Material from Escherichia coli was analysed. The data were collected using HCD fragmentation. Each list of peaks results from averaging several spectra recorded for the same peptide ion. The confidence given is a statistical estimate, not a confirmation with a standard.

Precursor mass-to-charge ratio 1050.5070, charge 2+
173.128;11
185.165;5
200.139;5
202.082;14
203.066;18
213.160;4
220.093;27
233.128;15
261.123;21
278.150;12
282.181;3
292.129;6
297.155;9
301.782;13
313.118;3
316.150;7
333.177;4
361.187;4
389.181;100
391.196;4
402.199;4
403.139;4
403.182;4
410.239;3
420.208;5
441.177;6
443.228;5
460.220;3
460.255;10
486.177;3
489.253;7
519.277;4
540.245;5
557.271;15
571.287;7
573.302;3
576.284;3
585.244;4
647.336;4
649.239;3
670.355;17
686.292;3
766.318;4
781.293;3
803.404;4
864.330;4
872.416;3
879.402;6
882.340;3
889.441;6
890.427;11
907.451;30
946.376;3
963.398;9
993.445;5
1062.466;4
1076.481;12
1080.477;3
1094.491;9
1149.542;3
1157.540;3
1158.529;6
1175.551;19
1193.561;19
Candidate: IVGGYTC[Carbamidomethyl]GANTVPYQVSLNS
Estimated probability: 99%
Other contenders: none close
Molecular formula: C91H142N24O31S
Monoisotopic mass: 2098.9994 Da
Intensity explained: 57%
Order not shown by the fragments: I1-V2, G3-A9, P13-Y14, N19-S20
Interpreted peaks:
173.128;11 ?
185.165;5 a2
200.139;5 ?
202.082;14 y2-H2O
203.066;18 y2-NH3
213.160;4 b2
220.093;27 y2
233.128;15 ?
261.123;21 ?
278.150;12 ?
282.181;3 ?
292.129;6 ?
297.155;9 ?
301.782;13 ?
313.118;3 ?
316.150;7 y3-NH3
333.177;4 y3
361.187;4 ?
389.181;100 PYQ internal
391.196;4 YQV internal
402.199;4 y4-H2O
403.139;4 C[Carbamidomethyl]GAN internal
403.182;4 y4-NH3
410.239;3 ?
420.208;5 y4
441.177;6 ?
443.228;5 ?
460.220;3 ?
460.255;10 ?
486.177;3 ?
489.253;7 ?
519.277;4 y5
540.245;5 ?
557.271;15 ?
571.287;7 ?
573.302;3 b6-H2O
576.284;3 ?
585.244;4 ?
647.336;4 y6
649.239;3 ?
670.355;17 ?
686.292;3 ?
766.318;4 ?
781.293;3 ?
803.404;4 ?
864.330;4 ?
872.416;3 ?
879.402;6 b9
882.340;3 ?
889.441;6 y8-H2O
890.427;11 y8-NH3
907.451;30 y8
946.376;3 ?
963.398;9 ?
993.445;5 b10
1062.466;4 ?
1076.481;12 b11-H2O
1080.477;3 ?
1094.491;9 b11
1149.542;3 ?
1157.540;3 ?
1158.529;6 ?
1175.551;19 b12-H2O
1193.561;19 b12